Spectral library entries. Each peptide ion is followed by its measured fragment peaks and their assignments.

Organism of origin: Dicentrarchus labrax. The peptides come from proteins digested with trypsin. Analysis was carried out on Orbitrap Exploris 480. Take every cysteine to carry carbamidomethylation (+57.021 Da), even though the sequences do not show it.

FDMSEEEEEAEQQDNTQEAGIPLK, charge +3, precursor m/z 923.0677
120.0807 ... 12 Imm-F
129.0657 ... 4 AG internal
129.1021 ... 7 y1-H2O
130.0861 ... 7 y1-NH3
147.1127 ... 21 y1
183.1490 ... 11 IP-CO internal
201.0872 ... 6 EA internal
211.1440 ... 9 IP internal
235.1080 ... 5 a2
240.0977 ... 8 EQ-H2O internal
241.0798 ... 4 EE-H2O internal
258.1076 ... 5 EQ internal
259.0907 ... 7 EE internal
260.1965 ... 7 y2
263.1025 ... 15 b2
357.2493 ... 100 y3
370.1237 ... 4 EEE-H2O internal
388.1346 ... 5 EEE internal
527.3575 ... 10 y5
570.2097 ... 4
592.2021 ... 4 b5-H2O
598.3922 ... 10 y6
699.2563 ... 4
716.2765 ... 4
721.2432 ... 5 b6-H2O
727.4349 ... 9 y7
739.2596 ... 5 b6
850.2845 ... 4 b7-H2O
855.4946 ... 7 y8
868.3007 ... 5 b7
956.5551 ... 7
979.3264 ... 4 b8-H2O
997.3406 ... 6 b8
1070.5890 ... 7 y10
1126.3878 ... 7 b9
1168.5896 ... 4 y11-NH3
1185.6115 ... 13 y11
1197.4248 ... 5 b10
1296.6511 ... 5 y12-NH3
1313.6705 ... 7 y12
Probability: 0.99

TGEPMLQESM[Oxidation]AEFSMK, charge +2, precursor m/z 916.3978
120.0805 ... 23 Imm-F
129.1021 ... 35 y1-H2O
136.0754 ... 29
138.0548 ... 78
147.1129 ... 37 y1
153.1021 ... 28
157.1335 ... 29
159.0765 ... 51 b2
168.0655 ... 27
175.1188 ... 26
185.1283 ... 24
201.1050 ... 59 PM-CO internal
204.0867 ... 33
229.1002 ... 100 PM internal
288.1176 ... 30 b3
342.1844 ... 36 PML internal
365.1855 ... 32 y3
470.2417 ... 25 PMLQ internal
512.2527 ... 39 y4
516.2106 ... 24 b5
578.2355 ... 24
712.3360 ... 26 y6
715.2938 ... 48
740.8448 ... 43 y13-CH4SO++
772.8433 ... 88 y13++
882.4041 ... 34 y8-CH4SO
887.3345 ... 49
946.3998 ... 48 y8
1011.4454 ... 41 y9-CH4SO
1034.4087 ... 35
1075.4418 ... 73 y9
1122.4786 ... 26
1139.5010 ... 36 y10-CH4SO
1186.4846 ... 32 y10-NH3
1203.5021 ... 74 y10
1252.5865 ... 39 y11-CH4SO
1254.4949 ... 36
1316.5826 ... 60 y11
1480.6757 ... 27 y13-CH4SO
1544.6813 ... 26 y13
Probability: 0.99

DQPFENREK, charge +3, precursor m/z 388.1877
120.0810 ... 16 Imm-F
129.1022 ... 100 y1-H2O
130.0656 ... 25
130.0863 ... 28 y1-NH3
132.0807 ... 26
133.0606 ... 56
147.1127 ... 59 y1
159.0915 ... 54
170.0598 ... 25
175.1192 ... 50
195.0769 ... 12
215.1394 ... 14
217.1336 ... 21
227.0668 ... 15 b2-NH3
230.1123 ... 19
244.0931 ... 17 b2
247.1085 ... 14
260.1972 ... 11
262.1402 ... 16
344.7049 ... 12
361.1875 ... 24
362.5055 ... 16
366.6698 ... 13
371.2297 ... 70
371.6613 ... 11
375.1961 ... 27
380.6669 ... 40
401.2455 ... 11
411.7086 ... 17 y6++
456.7619 ... 29
460.2356 ... 51 y7++
482.2385 ... 16
490.2252 ... 45
521.2838 ... 34
560.3040 ... 34
591.2732 ... 55
631.2715 ... 12
675.3424 ... 32 y5
688.3976 ... 13
822.4109 ... 42 y6
Probability: 0.98

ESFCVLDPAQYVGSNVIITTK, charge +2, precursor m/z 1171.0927
120.0805 ... 16 Imm-F
133.0427 ... 14 Imm-C(cam)
138.0547 ... 11
147.1124 ... 6 y1
232.1108 ... 9 CV-CO internal
248.1600 ... 7 y2
260.1059 ... 12 CV internal
297.1550 ... 9 PAQ internal
308.1053 ... 9 FC internal
346.1387 ... 12 b3-H2O
349.2076 ... 24 y3
363.1656 ... 9 AQY internal
407.1742 ... 7 FCV internal
415.1596 ... 14
433.1707 ... 11
462.2917 ... 19 y4
488.2187 ... 13 CVLD internal
506.1693 ... 12 b4-H2O
514.2284 ... 18
524.1799 ... 17 b4
532.2386 ... 12
559.2891 ... 8 PAQYV internal
575.3749 ... 11 y5
595.2531 ... 8 a5
605.2379 ... 14 b5-H2O
623.2481 ... 13 b5
851.3593 ... 9 b7
916.4515 ... 11
932.5428 ... 33 y9
1029.5341 ... 9
1031.6215 ... 18
1142.6180 ... 7
1194.6716 ... 22 y11
1322.7280 ... 9 y12
1473.8037 ... 8 y14-NH3
1490.8202 ... 100 y14
1605.8481 ... 33 y15
1718.9430 ... 20 y16
1719.9241 ... 17
1720.9056 ... 8
Probability: 0.99

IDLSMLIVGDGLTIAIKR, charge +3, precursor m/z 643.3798
175.1188 ... 17 y1
183.1134 ... 11
185.1645 ... 16 IV-CO internal
199.1804 ... 18 LI-CO internal
201.1233 ... 37 a2
213.1599 ... 9 IV internal
217.1361 ... 8 ML-CO internal
219.0797 ... 17 SM internal
227.1754 ... 14 LI internal
229.1185 ... 53 b2
245.1321 ... 17 ML internal
298.1399 ... 11 DLS-H2O internal
314.1537 ... 12 LSM-H2O internal
316.1508 ... 12 DLS internal
332.1638 ... 37 LSM internal
342.2013 ... 12 b3
358.2170 ... 9 MLI internal
411.2239 ... 11 b4-H2O
429.1745 ... 14
445.2488 ... 20 LSML internal
447.1864 ... 9
487.3348 ... 20 y4
522.3146 ... 19 y10++
560.2743 ... 20 b5
571.8481 ... 38 y11++
600.4200 ... 15 y5
628.3916 ... 23 y12++
673.3615 ... 9 b6
684.9336 ... 14 y13++
701.4686 ... 35 y6
750.4583 ... 8 y14++
793.9700 ... 11 y15++
794.4699 ... 12 y15++ iso1
871.5735 ... 30 y8
908.5285 ... 8
986.6043 ... 19 y9
987.5949 ... 9
1043.6212 ... 100 y10
1142.6898 ... 74 y11
1255.7731 ... 25 y12
Probability: 0.99

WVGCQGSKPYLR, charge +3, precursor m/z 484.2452
129.1020 ... 92
130.0651 ... 22
130.0860 ... 10
132.0805 ... 28
133.0432 ... 12 Imm-C(cam)
143.0813 ... 24
147.1125 ... 27
159.0916 ... 81 Imm-W
170.0598 ... 100
175.1190 ... 28 y1
186.1276 ... 19
187.0870 ... 13
213.1385 ... 11
218.0592 ... 16 GC internal
237.1242 ... 9
241.1331 ... 40
258.1601 ... 59 a2
278.1523 ... 30
286.1491 ... 9
418.1923 ... 9
448.2592 ... 34
465.7599 ... 13 y8-H2O++
466.2541 ... 24 y8-NH3++
474.7657 ... 13 y8++
478.5710 ... 17 precursor-NH3+++
548.3190 ... 92 y4
554.7827 ... 22 y9++
563.2852 ... 32
583.2928 ... 98 y10++
632.8256 ... 61 y11++
641.3246 ... 26
659.3340 ... 31
660.3167 ... 21
676.4089 ... 10 y5
677.3203 ... 41
763.4483 ... 13 y6
820.4675 ... 51 y7
931.4997 ... 9 y8-NH3
948.5217 ... 27 y8
949.5366 ... 10
Probability: 0.99